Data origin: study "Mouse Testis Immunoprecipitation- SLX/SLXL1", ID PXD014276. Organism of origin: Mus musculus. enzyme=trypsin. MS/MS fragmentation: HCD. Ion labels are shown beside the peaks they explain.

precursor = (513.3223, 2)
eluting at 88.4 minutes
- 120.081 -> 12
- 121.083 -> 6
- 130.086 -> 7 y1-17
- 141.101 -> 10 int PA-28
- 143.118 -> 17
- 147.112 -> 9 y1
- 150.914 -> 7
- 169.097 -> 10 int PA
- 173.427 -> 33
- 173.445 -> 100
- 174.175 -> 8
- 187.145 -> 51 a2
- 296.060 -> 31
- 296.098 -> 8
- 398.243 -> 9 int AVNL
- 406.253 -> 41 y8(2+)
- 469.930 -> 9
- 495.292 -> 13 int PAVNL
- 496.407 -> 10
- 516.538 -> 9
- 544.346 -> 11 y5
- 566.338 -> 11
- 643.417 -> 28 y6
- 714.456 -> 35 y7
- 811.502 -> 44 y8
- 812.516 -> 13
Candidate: TLPAVNLAVK [0.99]
Modified residues: none; Calculated mass: 1024.6281 Da; Intensity explained: 50%; Organism: Mus musculus; Precursor neutral mass: 1024.630 Da; Order taken from the database: T1-L2, N6-V9